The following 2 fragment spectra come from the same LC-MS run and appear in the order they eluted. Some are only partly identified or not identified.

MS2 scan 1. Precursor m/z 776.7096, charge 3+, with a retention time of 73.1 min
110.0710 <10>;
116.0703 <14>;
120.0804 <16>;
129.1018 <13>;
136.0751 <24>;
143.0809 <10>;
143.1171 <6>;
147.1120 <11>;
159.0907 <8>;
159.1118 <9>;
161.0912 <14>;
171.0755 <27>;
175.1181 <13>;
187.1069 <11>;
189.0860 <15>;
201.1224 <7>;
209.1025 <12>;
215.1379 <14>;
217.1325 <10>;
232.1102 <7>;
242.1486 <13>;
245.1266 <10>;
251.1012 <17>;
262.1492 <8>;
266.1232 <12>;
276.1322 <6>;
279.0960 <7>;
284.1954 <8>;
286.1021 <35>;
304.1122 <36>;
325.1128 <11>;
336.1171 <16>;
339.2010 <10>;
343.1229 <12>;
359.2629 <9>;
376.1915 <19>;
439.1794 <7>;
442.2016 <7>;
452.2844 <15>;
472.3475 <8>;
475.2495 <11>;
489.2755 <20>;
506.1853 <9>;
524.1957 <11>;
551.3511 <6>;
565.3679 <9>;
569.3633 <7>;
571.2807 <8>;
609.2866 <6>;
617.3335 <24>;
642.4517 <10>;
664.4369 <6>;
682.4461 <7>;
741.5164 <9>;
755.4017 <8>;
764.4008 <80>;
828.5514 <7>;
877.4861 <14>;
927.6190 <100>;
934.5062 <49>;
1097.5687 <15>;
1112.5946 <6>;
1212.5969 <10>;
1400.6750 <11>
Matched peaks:
110.07,Imm-H
120.08,Imm-F
129.10,y1-H2O
147.11,y1
209.10,y4-NH3++
266.12,b2
442.20,b8-H2O++
571.28,y5
755.40,y7
1112.59,y10
Candidates, best first:
1. AH[Carbamidomethyl]FSISNSAEDPFIAIHAESK	25%
2. none of these	75%

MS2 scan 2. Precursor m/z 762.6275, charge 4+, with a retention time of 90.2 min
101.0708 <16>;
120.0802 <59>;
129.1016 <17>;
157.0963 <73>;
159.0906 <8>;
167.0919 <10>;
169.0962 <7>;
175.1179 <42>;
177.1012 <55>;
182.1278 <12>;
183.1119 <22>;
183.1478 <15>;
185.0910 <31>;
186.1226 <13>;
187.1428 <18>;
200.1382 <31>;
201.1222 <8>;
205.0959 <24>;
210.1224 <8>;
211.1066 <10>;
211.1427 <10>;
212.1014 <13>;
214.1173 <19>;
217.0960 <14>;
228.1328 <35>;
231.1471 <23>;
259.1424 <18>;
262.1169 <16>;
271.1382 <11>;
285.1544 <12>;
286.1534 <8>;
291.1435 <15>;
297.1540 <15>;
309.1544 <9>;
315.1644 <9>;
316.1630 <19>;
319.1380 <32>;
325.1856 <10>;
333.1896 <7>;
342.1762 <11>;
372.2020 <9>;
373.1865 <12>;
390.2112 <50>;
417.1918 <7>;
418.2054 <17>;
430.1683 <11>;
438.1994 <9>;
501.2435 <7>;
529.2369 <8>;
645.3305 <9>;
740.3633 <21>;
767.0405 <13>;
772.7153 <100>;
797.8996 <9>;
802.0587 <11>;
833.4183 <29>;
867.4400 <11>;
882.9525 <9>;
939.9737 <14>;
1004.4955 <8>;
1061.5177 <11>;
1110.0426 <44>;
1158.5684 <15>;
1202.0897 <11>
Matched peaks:
101.07,Imm-Q
120.08,Imm-F
129.10,int GV-CO
157.10,int GV
159.09,Imm-W
175.12,y1
177.10,a2
185.09,int SP
186.12,int NV-CO
200.14,int VQ-CO
205.10,b2
212.10,int PN
214.12,int NV
228.13,int VQ
262.12,b3
285.15,int GVQ
291.14,a4
297.15,int QVS-H2O
309.15,int PPN
315.16,int QVS
319.14,b4
342.18,int GGVQ
390.21,a5
418.21,b5
529.24,b6-NH3
645.33,b7
740.36,y17+++
772.72,y18+++
797.90,y11++
833.42,y12++
882.95,y13++
939.97,y14++
1004.50,y15++
1061.52,y16++
1110.04,y17++
1158.57,y18++
1202.09,y19++
Candidates, best first:
1. GFGGVQVSPPNENVAIH[Carbamidomethyl]NPFRPWWER	55%
2. GFGGVQVSPPNENVAIHNPFRPWWE[Carbamidomethyl]R	10%
3. none of these	35%
Same sequence; the site is what is uncertain.

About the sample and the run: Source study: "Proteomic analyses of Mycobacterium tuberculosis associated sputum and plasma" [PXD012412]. Organisms in this study: Mycobacterium tuberculosis and Homo sapiens. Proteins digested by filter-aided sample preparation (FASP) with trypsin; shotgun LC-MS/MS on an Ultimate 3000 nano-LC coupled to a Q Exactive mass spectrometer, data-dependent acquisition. The sample: extract: FASP tryptic digest. Digested with trypsin. MS instrument: Q Exactive | fragmentation: HCD.